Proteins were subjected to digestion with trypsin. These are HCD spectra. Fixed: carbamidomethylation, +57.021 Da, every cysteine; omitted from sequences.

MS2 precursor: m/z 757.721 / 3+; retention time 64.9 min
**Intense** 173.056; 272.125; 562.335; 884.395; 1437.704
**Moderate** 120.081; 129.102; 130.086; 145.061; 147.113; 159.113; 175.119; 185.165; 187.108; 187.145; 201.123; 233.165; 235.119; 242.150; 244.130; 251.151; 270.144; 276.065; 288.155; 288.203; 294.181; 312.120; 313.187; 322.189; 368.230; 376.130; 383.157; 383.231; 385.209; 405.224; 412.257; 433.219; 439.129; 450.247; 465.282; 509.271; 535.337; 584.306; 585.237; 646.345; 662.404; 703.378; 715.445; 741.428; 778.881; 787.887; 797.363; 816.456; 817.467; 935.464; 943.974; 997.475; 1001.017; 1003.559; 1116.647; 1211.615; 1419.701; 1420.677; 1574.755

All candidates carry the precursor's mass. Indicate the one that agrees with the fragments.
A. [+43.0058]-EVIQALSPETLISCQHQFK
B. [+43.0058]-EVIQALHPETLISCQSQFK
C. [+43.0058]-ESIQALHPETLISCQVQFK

Candidate B: [+43.0058]-EVIQALHPETLISCQSQFK.

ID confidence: 99%
What each peak is: 173.056 -> b1, 1437.704 -> y12, 272.125 -> b2, 884.395 -> y7, 145.061 -> a1, 313.187 -> int IQA, 935.464 -> y16-NH3^2+, 509.271 -> y4, 201.123 -> int IS, 294.181 -> y2, 997.475 -> y8, 322.189 -> int ALH, 251.151 -> int LH, 778.881 -> y13-H2O^2+, 385.209 -> b3, 120.081 -> immonium F, 147.113 -> y1, 242.150 -> int IQ, 797.363 -> y6, 412.257 -> int VIQA, 787.887 -> y13^2+, 129.102 -> y1-H2O, 1211.615 -> y10, 584.306 -> b5, 450.247 -> int QALH, 130.086 -> y1-NH3, 1574.755 -> y13, 376.130 -> int SCQ, 1419.701 -> y12-H2O, 235.119 -> int HP, 244.130 -> a2, 1420.677 -> y12-NH3, 943.974 -> y16^2+